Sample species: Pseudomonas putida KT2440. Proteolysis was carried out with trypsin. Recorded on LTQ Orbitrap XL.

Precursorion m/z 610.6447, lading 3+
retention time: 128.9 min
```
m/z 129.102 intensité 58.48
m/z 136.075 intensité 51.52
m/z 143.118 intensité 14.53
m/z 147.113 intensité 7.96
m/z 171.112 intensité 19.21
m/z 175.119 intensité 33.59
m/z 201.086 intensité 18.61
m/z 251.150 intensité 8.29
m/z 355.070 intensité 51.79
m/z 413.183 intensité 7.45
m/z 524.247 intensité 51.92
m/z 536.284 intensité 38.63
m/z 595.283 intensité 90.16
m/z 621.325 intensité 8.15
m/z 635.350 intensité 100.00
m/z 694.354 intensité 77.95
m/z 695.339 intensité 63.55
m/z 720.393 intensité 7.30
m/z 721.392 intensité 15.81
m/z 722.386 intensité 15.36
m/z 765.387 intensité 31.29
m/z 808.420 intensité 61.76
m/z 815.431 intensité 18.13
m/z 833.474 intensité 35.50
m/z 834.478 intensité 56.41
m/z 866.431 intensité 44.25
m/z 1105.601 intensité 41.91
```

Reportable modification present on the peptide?
No, none to report.

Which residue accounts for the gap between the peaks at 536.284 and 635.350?
With a residue mass of 99.068, valine (V) matches the gap of 99.066.

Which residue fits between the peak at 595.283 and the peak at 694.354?
Gap: 99.071 | Match: valine (V) | Residue mass: 99.068

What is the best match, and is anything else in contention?
LHEVGVPTMTAVAYGER
ID confidence: confident, 99%

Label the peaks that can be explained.
136.075 imm Y, 143.118 internal AV-CO, 171.112 internal AV, 175.119 y1, 251.150 b2, 524.247 y4, 536.284 b5, 595.283 y5, 635.350 b6, 694.354 y6, 765.387 y7, 815.431 b8-H2O, 866.431 y8

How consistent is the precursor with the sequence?
Theoretical m/z 610.6453; mass error -1.0 ppm.

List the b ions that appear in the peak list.
b2, b5 and b6.

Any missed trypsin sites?
No.

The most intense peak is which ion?
m/z: 635.350 | Ion: b6 | Description: the first 6 residues (LHEVGV), charge 1+